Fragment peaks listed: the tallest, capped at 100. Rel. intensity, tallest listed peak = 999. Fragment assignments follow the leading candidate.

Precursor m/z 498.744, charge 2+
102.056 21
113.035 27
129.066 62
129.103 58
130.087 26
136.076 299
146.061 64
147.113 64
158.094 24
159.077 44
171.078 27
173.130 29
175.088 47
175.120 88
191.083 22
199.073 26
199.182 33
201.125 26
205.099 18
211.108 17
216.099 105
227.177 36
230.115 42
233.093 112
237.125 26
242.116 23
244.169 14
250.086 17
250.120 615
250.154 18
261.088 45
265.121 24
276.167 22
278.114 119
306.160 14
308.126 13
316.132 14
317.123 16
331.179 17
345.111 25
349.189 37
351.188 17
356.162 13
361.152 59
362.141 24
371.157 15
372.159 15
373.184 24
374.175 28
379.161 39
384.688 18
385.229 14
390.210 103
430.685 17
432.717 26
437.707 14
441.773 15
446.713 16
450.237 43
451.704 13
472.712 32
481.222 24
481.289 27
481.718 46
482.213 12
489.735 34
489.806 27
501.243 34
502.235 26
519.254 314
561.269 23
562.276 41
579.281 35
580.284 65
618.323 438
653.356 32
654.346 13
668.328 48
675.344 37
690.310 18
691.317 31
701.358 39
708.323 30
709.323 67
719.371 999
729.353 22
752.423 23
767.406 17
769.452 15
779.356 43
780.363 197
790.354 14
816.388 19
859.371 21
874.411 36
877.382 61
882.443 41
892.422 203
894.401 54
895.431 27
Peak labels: imm(E) (102.056) | imm(Y) (136.076) | y1-NH3 (158.094) | internal TV-CO (173.130) | y1 (175.120) | internal TV (201.125) | internal NT (216.099) | internal YT-CO (237.125) | a2 (250.120) | b2-NH3 (261.088) | internal YT (265.121) | y2 (276.167) | b2 (278.114) | y6-H2O++ (351.188) | b3-H2O (361.152) | y3-NH3 (373.184) | b3 (379.161) | y3 (390.210) | y7-H2O++ (432.717) | prec-H2O++ (489.735) | y4-H2O (501.243) | y4 (519.254) | y5 (618.323) | y6-H2O (701.358) | y6 (719.371) | y7 (882.443)
Plausible peptides:
1) NYTVENTR | 0.99
Elemental formula: C41H65N13O16 | Bonds covered: 7 of 7 | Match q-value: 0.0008 | Precursor neutral mass: 995.473 Da

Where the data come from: Organism(s): Desulfofundulus sp. TPOSR. The sample: strain: TPOSR (DSM 110707); genome: GCF_011393055.1; material: cells; treatment: lactate (20 mM) as electron donor; time: mid-exponential phase. Enzymatic digestion was performed using trypsin. Fragmentation: HCD; instrument: Orbitrap Exploris 480.